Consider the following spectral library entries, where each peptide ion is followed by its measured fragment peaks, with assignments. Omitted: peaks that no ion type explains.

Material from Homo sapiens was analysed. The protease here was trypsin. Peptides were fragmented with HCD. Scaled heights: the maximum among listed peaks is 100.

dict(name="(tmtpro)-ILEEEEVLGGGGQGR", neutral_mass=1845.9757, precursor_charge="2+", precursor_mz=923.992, peak_list=[(112.087,12.13,"Imm-R-NH3"),(158.092,14.61,"y1-NH3"),(175.119,40.82,"y1"),(259.092,12.09,"int(EE)"),(305.215,63.02,"cleaved tag"),(390.305,64.27,"a1"),(417.219,10.57,"y4"),(418.299,100.00,"b1"),(474.239,10.33,"y5"),(531.262,15.34,"y6"),(531.383,31.55,"b2"),(571.256,18.58,"y7-NH3"),(588.284,41.76,"y7"),(660.425,33.51,"b3"),(684.338,9.32,"y8-NH3"),(701.368,28.77,"y8"),(789.465,25.62,"b4"),(800.435,42.77,"y9"),(918.512,20.31,"b5"),(929.479,44.63,"y10"),(1019.553,7.72,"a6"),(1047.551,64.81,"b6"),(1058.520,50.51,"y11"),(1146.622,25.95,"b7"),(1187.560,58.05,"y12"),(1259.703,10.09,"b8"),(1316.596,40.44,"y13"),(1429.688,96.03,"y14")])
Match probability: 99%

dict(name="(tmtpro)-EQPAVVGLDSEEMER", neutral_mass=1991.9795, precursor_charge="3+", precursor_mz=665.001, peak_list=[(112.087,2.53,"Imm-R-NH3"),(141.102,3.98,"int(PA-CO)"),(143.118,6.26,"int(AV-CO)"),(157.097,2.56,"int(VG)"),(158.092,2.78,"y1-NH3"),(169.097,5.61,"int(PA)"),(171.113,3.13,"int(AV)"),(175.119,23.63,"y1"),(217.082,2.79,"int(SE)"),(261.091,2.52,"int(EM)"),(305.215,8.31,"cleaved tag"),(346.125,3.49,"int(SEE)"),(434.258,20.61,"b1"),(435.203,5.83,"y3"),(534.321,4.41,"a2"),(562.316,100.00,"b2"),(564.245,8.33,"y4"),(659.371,2.51,"b3"),(693.287,4.14,"y5"),(702.409,9.09,"a4"),(730.405,51.90,"b4"),(780.317,27.32,"y6"),(801.478,4.73,"a5"),(829.472,20.30,"b5"),(895.345,20.80,"y7"),(985.564,2.92,"b7"),(1008.429,8.89,"y8"),(1048.423,3.72,"y9-NH3"),(1065.449,35.38,"y9"),(1164.517,20.10,"y10"),(1263.587,6.81,"y11")])
Match probability: 99%

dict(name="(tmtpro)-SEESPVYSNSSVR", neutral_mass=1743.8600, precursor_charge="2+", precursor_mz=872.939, peak_list=[(136.075,31.13,"Imm-Y"),(175.119,100.00,"y1"),(257.161,13.85,"y2-NH3"),(274.187,21.71,"y2"),(284.160,11.77,"int(SPV)"),(305.216,16.39,"cleaved tag"),(361.220,10.94,"y3"),(364.253,11.04,"a1"),(392.248,28.13,"b1"),(448.250,19.00,"y4"),(521.290,29.17,"b2"),(545.266,16.59,"y5-NH3"),(562.294,15.00,"y5"),(622.337,17.30,"a3"),(649.323,21.29,"y6"),(650.331,47.27,"b3"),(709.372,13.55,"a4"),(719.354,16.60,"b4-H2O"),(737.365,74.40,"b4"),(795.364,9.49,"y7-NH3"),(812.388,22.43,"y7"),(834.415,8.92,"b5"),(863.933,18.38,"parent-H2O 2+"),(864.435,24.90,"parent-H2O 2+ 13C"),(905.492,11.72,"a6"),(933.488,56.65,"b6"),(991.479,15.73,"y9-NH3"),(1008.510,72.37,"y9"),(1095.542,87.39,"y10"),(1183.590,9.76,"b8"),(1224.582,43.27,"y11"),(1353.628,27.65,"y12"),(1553.724,17.49,"b12-NH3")])
Match probability: 99%